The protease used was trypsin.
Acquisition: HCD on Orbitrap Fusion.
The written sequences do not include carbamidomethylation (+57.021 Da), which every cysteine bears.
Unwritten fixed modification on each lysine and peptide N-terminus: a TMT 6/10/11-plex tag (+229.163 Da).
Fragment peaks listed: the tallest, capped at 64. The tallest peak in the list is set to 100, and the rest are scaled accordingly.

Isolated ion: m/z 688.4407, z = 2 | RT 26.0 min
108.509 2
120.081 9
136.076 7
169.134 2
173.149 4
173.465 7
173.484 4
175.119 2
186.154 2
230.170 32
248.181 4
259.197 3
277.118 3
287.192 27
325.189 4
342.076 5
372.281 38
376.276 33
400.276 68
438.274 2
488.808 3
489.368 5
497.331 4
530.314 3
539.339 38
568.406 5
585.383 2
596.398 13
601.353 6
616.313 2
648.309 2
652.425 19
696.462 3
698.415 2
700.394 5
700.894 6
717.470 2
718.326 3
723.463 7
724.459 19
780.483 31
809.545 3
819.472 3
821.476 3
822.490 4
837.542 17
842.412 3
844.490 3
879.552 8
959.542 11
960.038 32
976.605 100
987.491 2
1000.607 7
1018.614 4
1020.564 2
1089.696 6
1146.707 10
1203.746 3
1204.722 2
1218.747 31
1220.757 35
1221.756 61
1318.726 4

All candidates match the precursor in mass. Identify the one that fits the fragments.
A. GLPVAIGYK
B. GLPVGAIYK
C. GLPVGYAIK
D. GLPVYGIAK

Final answer: B, GLPVGAIYK. Match counts for b and y ions: 13 for A, 16 for B, 13 for C and 11 for D.

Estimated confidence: confident, 99%
Peaks accounted for:
976.605 y7
400.276 b2
372.281 a2
539.339 y2
376.276 y1
230.170 cleaved tag
780.483 y5
287.192 b1
652.425 y3
724.459 b6
837.542 b7
596.398 b4
879.552 y6
1000.607 b8
136.076 Imm-Y
723.463 y4
1089.696 y8
568.406 a4
325.189 int. PVGA
497.331 b3
696.462 a6
259.197 a1
809.545 a7
488.808 y7++
438.274 int. PVGAI